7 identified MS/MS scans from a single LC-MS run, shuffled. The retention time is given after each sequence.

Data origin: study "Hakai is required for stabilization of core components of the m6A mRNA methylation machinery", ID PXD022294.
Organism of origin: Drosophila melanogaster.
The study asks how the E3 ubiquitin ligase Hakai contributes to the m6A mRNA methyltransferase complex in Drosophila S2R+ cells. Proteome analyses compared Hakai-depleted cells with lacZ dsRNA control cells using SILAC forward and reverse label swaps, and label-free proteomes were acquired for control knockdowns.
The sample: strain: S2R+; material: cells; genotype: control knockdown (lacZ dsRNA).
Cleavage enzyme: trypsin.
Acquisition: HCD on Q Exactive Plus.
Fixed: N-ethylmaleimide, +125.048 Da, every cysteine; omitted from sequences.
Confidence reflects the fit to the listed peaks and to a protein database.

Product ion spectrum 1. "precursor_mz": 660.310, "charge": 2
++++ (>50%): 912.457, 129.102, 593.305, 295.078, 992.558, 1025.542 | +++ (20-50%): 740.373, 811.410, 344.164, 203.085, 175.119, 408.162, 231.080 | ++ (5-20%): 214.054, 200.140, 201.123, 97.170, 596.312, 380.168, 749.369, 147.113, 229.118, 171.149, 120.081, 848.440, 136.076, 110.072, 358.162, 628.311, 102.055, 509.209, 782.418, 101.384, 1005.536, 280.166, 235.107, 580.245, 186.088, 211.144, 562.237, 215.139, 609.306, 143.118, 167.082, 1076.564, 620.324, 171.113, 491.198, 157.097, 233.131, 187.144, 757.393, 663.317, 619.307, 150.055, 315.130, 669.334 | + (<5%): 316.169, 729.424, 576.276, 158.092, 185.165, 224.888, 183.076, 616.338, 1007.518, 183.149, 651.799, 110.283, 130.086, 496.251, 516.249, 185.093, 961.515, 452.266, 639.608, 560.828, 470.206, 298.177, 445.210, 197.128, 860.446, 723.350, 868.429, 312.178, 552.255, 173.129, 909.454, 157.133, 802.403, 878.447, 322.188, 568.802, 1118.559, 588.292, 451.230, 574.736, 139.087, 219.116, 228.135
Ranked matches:
1. M(ox)M(ox)ITAFPSSFR 0.99
Peak assignments:
| m/z | ion |
|---|---|
| 175.119 | y1+ |
| 322.188 | y2+ |
| 496.251 | y4+ |
| 593.305 | y5+ |
| 740.373 | y6+ |
| 811.410 | y7+ |
| 912.457 | y8+ |
| 1025.542 | y9+ |
| 295.078 | b2+ |
| 408.162 | b3+ |
| 509.209 | b4+ |
| 580.245 | b5+ |
| 158.092 | y1-NH3+ |
| 576.276 | y5-NH3+ |
| 723.350 | y6-NH3+ |
| 231.080 | b2-CH4SO+ |
| 344.164 | b3-CH4SO+ |
| 445.210 | b4-CH4SO+ |
| 491.198 | b4-H2O+ |
| 516.249 | b5-CH4SO+ |
| 562.237 | b5-H2O+ |
| 663.317 | b6-CH4SO+ |
| 380.168 | a3+ |
| 552.255 | a5+ |
| 628.311 | p-CH4SO++ |
| 651.799 | p-NH3++ |
| 157.097 | int. PS-CO |
| 167.082 | int. PS-H2O |
| 185.093 | int. PS |
| 187.144 | int. IT-CO |
| 197.128 | int. IT-H2O |
| 215.139 | int. IT |
| 235.107 | int. SF |
| 316.169 | int. AFP |
| 120.081 | F immonium |
RT: 128.1 min

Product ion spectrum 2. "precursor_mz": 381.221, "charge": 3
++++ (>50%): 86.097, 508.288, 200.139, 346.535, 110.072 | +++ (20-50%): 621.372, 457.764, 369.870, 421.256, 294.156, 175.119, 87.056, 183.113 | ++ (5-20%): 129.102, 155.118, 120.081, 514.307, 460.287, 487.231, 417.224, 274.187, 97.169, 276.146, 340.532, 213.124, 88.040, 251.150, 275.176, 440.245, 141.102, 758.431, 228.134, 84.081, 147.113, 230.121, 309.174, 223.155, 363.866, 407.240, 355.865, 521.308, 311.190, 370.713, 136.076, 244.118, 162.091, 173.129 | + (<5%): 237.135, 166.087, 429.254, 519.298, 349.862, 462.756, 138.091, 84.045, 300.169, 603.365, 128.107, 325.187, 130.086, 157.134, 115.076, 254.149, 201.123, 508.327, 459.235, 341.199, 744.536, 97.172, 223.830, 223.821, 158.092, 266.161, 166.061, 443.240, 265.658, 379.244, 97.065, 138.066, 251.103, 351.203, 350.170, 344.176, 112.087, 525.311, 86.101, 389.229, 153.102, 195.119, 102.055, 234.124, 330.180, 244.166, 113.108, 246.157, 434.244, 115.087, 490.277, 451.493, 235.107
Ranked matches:
1. NLRHLTM(ox)IK 0.98
Peak assignments:
| m/z | ion |
|---|---|
| 147.113 | y1+ |
| 407.240 | y3+ |
| 508.288 | y4+ |
| 621.372 | y5+ |
| 311.190 | y5++ |
| 758.431 | y6+ |
| 457.764 | y7++ |
| 514.307 | y8++ |
| 228.134 | b2+ |
| 521.308 | b4+ |
| 129.102 | y1-H2O+ |
| 130.086 | y1-NH3+ |
| 389.229 | y3-H2O+ |
| 490.277 | y4-H2O+ |
| 603.365 | y5-H2O+ |
| 370.713 | y6-H2O++ |
| 309.174 | b5-NH3++ |
| 87.056 | a1+ |
| 200.139 | a2+ |
| 251.150 | int. HL |
| 84.081 | K-NH3 immonium |
| 86.097 | L/I immonium |
| 110.072 | H immonium |
| 112.087 | R-NH3 immonium |
RT: 125.0 min

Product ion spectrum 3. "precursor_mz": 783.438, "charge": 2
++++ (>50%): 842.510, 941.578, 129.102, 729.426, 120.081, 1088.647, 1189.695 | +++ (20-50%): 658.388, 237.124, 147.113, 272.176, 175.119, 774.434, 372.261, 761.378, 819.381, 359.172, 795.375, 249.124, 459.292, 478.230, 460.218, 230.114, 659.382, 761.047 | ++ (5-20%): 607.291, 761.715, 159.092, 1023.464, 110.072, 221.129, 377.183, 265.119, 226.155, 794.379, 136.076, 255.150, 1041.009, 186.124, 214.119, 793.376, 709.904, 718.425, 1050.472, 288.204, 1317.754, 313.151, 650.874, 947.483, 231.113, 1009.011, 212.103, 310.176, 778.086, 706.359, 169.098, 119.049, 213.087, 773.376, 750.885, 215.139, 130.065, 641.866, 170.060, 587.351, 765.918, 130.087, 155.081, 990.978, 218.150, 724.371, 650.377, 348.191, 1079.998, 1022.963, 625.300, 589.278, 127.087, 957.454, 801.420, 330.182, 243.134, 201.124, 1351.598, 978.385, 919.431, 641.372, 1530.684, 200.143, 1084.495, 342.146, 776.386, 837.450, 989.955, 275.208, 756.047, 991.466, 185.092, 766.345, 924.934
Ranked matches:
1. FTQTFVLAAQSPKK 0.99
Peak assignments:
| m/z | ion |
|---|---|
| 147.113 | y1+ |
| 275.208 | y2+ |
| 372.261 | y3+ |
| 459.292 | y4+ |
| 587.351 | y5+ |
| 658.388 | y6+ |
| 729.426 | y7+ |
| 842.510 | y8+ |
| 941.578 | y9+ |
| 1088.647 | y10+ |
| 1189.695 | y11+ |
| 1317.754 | y12+ |
| 659.382 | y12++ |
| 709.904 | y13++ |
| 249.124 | b2+ |
| 377.183 | b3+ |
| 478.230 | b4+ |
| 625.300 | b5+ |
| 724.371 | b6+ |
| 837.450 | b7+ |
| 129.102 | y1-H2O+ |
| 130.087 | y1-NH3+ |
| 650.377 | y12-H2O++ |
| 231.113 | b2-H2O+ |
| 359.172 | b3-H2O+ |
| 460.218 | b4-H2O+ |
| 607.291 | b5-H2O+ |
| 706.359 | b6-H2O+ |
| 221.129 | a2+ |
| 774.434 | p-H2O++ |
| 185.092 | int. SP |
| 212.103 | int. TQ-H2O |
| 226.155 | int. PK |
| 230.114 | int. TQ |
| 313.151 | int. QSP |
| 330.182 | int. TFV-H2O |
| 348.191 | int. TFV |
| 120.081 | F immonium |
| 650.874 | y12-H2O++ 13C |
RT: 107.8 min

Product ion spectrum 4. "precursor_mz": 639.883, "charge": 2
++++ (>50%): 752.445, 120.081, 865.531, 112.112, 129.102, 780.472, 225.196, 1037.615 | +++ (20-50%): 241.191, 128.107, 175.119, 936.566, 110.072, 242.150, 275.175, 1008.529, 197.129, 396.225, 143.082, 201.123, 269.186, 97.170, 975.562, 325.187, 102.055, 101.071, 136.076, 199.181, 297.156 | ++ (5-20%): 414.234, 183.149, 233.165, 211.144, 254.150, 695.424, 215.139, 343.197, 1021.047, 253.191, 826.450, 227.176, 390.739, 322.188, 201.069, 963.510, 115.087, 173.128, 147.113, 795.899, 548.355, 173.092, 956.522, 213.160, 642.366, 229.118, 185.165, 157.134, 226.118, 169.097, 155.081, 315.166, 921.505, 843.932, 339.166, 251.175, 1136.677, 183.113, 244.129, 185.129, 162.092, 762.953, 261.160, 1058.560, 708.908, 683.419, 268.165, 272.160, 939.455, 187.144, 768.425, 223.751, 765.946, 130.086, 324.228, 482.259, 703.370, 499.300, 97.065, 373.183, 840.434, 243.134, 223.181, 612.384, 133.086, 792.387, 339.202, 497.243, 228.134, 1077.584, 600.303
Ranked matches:
1. AAVTAIGFILFR 0.99
Peak assignments:
| m/z | ion |
|---|---|
| 175.119 | y1+ |
| 322.188 | y2+ |
| 548.355 | y4+ |
| 695.424 | y5+ |
| 752.445 | y6+ |
| 865.531 | y7+ |
| 936.566 | y8+ |
| 1037.615 | y9+ |
| 1136.677 | y10+ |
| 143.082 | b2+ |
| 242.150 | b3+ |
| 343.197 | b4+ |
| 414.234 | b5+ |
| 325.187 | b4-H2O+ |
| 396.225 | b5-H2O+ |
| 115.087 | a2+ |
| 254.150 | int. AVT-H2O |
| 272.160 | int. AVT |
| 120.081 | F immonium |
RT: 214.3 min

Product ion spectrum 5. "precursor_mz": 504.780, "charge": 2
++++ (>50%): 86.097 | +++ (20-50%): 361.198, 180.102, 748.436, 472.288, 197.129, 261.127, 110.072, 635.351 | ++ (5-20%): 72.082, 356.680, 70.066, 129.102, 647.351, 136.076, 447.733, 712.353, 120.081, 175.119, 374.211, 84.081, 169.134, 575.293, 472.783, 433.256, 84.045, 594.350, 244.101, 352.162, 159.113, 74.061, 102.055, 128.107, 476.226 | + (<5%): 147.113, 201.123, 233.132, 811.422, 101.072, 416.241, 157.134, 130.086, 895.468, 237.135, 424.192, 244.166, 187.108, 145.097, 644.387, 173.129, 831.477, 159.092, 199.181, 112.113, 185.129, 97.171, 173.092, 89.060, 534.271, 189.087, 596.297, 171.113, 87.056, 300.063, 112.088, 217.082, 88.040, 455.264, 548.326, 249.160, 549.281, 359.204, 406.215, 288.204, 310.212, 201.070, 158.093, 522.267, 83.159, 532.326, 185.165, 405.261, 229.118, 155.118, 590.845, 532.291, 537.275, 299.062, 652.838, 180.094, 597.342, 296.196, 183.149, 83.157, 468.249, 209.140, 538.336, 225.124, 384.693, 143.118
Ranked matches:
1. IM(ox)LYPSRI 0.98
Peak assignments:
| m/z | ion |
|---|---|
| 288.204 | y2+ |
| 472.288 | y4+ |
| 635.351 | y5+ |
| 748.436 | y6+ |
| 895.468 | y7+ |
| 261.127 | b2+ |
| 374.211 | b3+ |
| 537.275 | b4+ |
| 455.264 | y4-NH3+ |
| 831.477 | y7-CH4SO+ |
| 197.129 | b2-CH4SO+ |
| 310.212 | b3-CH4SO+ |
| 233.132 | a2+ |
| 472.783 | p-CH4SO++ |
| 424.192 | int. M(ox)LY |
| 70.066 | P immonium |
| 86.097 | L/I immonium |
| 112.088 | R-NH3 immonium |
| 136.076 | Y immonium |
RT: 123.1 min

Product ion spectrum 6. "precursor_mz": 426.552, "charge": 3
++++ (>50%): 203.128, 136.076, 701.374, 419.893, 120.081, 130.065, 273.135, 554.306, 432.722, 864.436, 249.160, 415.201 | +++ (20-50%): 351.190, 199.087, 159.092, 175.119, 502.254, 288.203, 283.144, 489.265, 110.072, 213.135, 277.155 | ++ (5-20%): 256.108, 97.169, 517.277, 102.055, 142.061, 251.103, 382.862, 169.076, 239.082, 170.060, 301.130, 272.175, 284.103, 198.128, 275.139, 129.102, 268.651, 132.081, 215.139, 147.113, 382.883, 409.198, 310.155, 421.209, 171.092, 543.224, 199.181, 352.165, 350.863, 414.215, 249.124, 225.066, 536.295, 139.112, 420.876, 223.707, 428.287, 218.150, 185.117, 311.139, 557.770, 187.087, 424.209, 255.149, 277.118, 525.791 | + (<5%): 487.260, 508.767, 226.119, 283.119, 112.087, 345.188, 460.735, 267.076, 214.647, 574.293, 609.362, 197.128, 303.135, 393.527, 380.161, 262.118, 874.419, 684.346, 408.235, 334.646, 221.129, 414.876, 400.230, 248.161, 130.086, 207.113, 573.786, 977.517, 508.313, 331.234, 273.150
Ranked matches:
1. NWLYFEHLR 0.99
Peak assignments:
| m/z | ion |
|---|---|
| 175.119 | y1+ |
| 288.203 | y2+ |
| 213.135 | y3++ |
| 554.306 | y4+ |
| 701.374 | y5+ |
| 351.190 | y5++ |
| 864.436 | y6+ |
| 432.722 | y6++ |
| 977.517 | y7+ |
| 489.265 | y7++ |
| 301.130 | b2+ |
| 414.215 | b3+ |
| 408.235 | y3-NH3+ |
| 536.295 | y4-H2O+ |
| 268.651 | y4-H2O++ |
| 684.346 | y5-NH3+ |
| 424.209 | y6-NH3++ |
| 573.786 | y8-NH3++ |
| 283.119 | b2-H2O+ |
| 284.103 | b2-NH3+ |
| 273.135 | a2+ |
| 420.876 | p-NH3+++ |
| 249.124 | int. FE-CO |
| 249.160 | int. LY-CO |
| 277.118 | int. FE |
| 277.155 | int. LY |
| 283.144 | int. YF-CO |
| 311.139 | int. YF |
| 102.055 | E immonium |
| 110.072 | H immonium |
| 112.087 | R-NH3 immonium |
| 120.081 | F immonium |
| 136.076 | Y immonium |
| 159.092 | W immonium |
| 421.209 | p-NH3+++ 13C |
| 574.293 | y8-NH3++ 13C |
RT: 146.8 min

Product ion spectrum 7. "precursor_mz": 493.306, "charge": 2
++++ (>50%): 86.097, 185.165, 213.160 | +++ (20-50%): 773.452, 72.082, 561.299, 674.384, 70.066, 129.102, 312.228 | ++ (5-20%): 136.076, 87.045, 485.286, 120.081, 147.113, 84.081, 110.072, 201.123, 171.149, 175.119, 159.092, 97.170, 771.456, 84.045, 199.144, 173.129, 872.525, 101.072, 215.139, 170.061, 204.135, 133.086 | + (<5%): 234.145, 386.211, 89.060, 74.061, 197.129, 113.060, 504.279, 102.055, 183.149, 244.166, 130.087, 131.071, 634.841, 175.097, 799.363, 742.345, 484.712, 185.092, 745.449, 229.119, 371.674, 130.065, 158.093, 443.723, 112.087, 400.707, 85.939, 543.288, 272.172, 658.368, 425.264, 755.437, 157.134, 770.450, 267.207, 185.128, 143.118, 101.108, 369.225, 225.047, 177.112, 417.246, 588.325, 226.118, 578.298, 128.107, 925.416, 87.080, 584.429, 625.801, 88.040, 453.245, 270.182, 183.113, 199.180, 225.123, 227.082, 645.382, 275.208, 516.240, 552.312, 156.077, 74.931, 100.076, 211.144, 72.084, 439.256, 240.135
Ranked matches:
1. IVVLGSGGVGK 0.99
Peak assignments:
| m/z | ion |
|---|---|
| 147.113 | y1+ |
| 204.135 | y2+ |
| 417.246 | y5+ |
| 504.279 | y6+ |
| 561.299 | y7+ |
| 674.384 | y8+ |
| 773.452 | y9+ |
| 872.525 | y10+ |
| 213.160 | b2+ |
| 312.228 | b3+ |
| 129.102 | y1-H2O+ |
| 130.087 | y1-NH3+ |
| 543.288 | y7-H2O+ |
| 755.437 | y9-H2O+ |
| 185.165 | a2+ |
| 171.149 | int. VV-CO |
| 199.144 | int. VV |
| 270.182 | int. VLG |
| 72.082 | V immonium |
| 84.081 | K-NH3 immonium |
| 86.097 | L/I immonium |
| 101.108 | K immonium |
RT: 91.9 min